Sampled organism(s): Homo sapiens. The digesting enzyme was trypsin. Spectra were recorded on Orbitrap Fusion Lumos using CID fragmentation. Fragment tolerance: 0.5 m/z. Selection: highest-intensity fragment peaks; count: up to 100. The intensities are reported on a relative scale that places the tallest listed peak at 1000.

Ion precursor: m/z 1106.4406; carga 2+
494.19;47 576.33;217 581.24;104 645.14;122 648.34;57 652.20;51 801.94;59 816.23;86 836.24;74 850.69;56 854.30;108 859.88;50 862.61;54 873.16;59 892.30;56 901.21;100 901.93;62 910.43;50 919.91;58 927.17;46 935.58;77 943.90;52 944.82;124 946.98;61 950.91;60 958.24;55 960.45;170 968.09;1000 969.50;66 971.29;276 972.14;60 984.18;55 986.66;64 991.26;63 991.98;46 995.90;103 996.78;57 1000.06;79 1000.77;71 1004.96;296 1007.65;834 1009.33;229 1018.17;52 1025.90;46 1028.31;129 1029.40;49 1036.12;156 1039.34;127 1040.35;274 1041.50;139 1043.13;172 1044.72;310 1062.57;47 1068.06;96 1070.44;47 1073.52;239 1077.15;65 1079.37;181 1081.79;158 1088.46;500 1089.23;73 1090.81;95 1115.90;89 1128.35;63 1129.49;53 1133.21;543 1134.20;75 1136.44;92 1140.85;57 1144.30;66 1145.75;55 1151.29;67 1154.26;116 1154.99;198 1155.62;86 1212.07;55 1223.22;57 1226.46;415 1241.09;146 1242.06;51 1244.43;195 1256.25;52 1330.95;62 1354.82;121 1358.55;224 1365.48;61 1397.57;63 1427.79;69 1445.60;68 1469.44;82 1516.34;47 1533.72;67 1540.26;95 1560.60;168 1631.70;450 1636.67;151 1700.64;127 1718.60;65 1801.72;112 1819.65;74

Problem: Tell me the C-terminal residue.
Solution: Serine (S).

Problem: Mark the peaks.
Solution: 494.19 y5+; 576.33 b4+; 581.24 y6+; 645.14 b5-H3PO4+; 652.20 y7+; 836.24 y9-H2O+; 854.30 y9+; 960.45 b8-H3PO4+; 968.09 y10+; 971.29 b7+; 972.14 b7+ M+1; 1040.35 b8-H2O+; 1041.50 b8-H2O+ M+1; 1136.44 y11-H2O+; 1154.26 y11+; 1226.46 b9-H2O+; 1244.43 b9+; 1358.55 b10+; 1445.60 b11+; 1469.44 y14+; 1533.72 b13-H3PO4+; 1560.60 b12+; 1631.70 b13+; 1636.67 y15+; 1700.64 b14-H2O+; 1718.60 b14+; 1801.72 b15-H2O+; 1819.65 b15+

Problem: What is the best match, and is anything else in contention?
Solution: [TMT6plex]-SGAMS[Phospho]PMSWNSDASTSEAS [99%]

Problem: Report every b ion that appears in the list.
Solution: b4, b7, b9, b10, b11, b12, b13, b14 and b15.

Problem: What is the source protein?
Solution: FAS-associated death domain protein (FADD, Q13158), residues 190 to 208.

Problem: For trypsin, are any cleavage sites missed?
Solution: No.